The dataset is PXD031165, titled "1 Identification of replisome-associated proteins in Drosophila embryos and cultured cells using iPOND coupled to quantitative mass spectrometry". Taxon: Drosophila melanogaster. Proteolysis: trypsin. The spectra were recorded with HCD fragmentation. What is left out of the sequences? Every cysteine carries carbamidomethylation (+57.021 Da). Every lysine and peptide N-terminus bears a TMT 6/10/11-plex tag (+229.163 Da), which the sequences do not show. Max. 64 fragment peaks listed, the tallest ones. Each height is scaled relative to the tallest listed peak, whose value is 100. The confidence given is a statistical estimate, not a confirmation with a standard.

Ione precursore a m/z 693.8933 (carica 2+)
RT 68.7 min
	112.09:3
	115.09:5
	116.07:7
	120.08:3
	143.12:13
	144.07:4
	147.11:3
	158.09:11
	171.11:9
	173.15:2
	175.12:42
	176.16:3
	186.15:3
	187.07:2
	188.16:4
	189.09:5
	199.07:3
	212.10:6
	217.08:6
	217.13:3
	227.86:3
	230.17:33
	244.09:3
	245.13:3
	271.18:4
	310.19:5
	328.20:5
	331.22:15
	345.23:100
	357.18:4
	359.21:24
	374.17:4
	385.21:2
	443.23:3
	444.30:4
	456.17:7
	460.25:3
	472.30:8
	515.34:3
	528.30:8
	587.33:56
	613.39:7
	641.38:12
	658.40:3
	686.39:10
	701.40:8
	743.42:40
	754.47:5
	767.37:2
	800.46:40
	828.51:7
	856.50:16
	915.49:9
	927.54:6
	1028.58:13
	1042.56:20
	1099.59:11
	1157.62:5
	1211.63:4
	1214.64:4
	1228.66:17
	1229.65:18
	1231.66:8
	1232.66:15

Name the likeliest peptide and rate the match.
  ELDVGLADGIR (near certain, 99%)

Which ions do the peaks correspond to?
112.09 -> Imm-R-NH3; 143.12 -> int. GL-CO; 158.09 -> y1-NH3; 171.11 -> int. GL; 175.12 -> y1; 187.07 -> int. AD; 230.17 -> tag ion; 244.09 -> int. ADG; 271.18 -> y2-NH3; 328.20 -> y3-NH3; 331.22 -> a1; 345.23 -> y3; 357.18 -> int. GLAD; 359.21 -> b1; 385.21 -> int. LDVG; 443.23 -> y4-NH3; 444.30 -> a2; 460.25 -> y4; 472.30 -> b2; 587.33 -> b3; 658.40 -> a4; 686.39 -> b4; 701.40 -> y7; 743.42 -> b5; 800.46 -> y8; 828.51 -> a6; 856.50 -> b6; 915.49 -> y9; 927.54 -> b7; 1028.58 -> y10; 1042.56 -> b8; 1099.59 -> b9